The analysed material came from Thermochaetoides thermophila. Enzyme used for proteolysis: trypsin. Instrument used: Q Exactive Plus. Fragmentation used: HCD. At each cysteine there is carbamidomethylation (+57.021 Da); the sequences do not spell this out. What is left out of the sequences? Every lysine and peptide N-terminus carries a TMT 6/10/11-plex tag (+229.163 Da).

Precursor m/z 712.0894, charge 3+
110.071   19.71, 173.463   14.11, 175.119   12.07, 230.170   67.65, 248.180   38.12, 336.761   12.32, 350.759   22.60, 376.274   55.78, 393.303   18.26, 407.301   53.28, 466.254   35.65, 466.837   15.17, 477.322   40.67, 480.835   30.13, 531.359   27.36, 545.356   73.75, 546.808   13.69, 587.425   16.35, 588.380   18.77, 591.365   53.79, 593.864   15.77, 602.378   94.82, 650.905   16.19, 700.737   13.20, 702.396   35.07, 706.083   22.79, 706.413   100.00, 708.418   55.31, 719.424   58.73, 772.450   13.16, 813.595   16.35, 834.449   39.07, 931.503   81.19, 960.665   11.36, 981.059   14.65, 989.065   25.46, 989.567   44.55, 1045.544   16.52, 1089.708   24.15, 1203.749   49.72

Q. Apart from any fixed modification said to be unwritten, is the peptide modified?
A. No modification to report.

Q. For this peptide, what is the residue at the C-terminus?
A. The residue is lysine (K).

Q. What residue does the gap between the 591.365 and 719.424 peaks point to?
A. A difference of 128.059 is observed; it matches glutamine (Q), residue mass 128.059.

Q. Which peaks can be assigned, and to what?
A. y1 +K at 376.274, y2 +T at 477.322, y3 +N at 591.365, y4 +Q at 719.424, y5 +D at 834.449, y6 +P at 931.503, y6²⁺ at 466.254, y7 +N at 1045.544, b1 +K at 587.425, b2²⁺ +I at 350.759, b3 +L at 813.595, b3²⁺ at 407.301, b4 +F at 960.665, b4²⁺ at 480.835, b5 +E at 1089.708, b5²⁺ at 545.356, b6 +N at 1203.749, b6²⁺ at 602.378, b7²⁺ +P at 650.905, b8²⁺ +D at 708.418, b9²⁺ +Q at 772.450, y4-NH3 at 702.396, b6-NH3²⁺ at 593.864, precursor-H2O³⁺ at 706.083, precursor-NH3³⁺ at 706.413, whole tag at 230.170

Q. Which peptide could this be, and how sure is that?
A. KILFENPDQNTK - very strong

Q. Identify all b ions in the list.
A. b1, b2, b3, b4, b5, b6, b7, b8 and b9.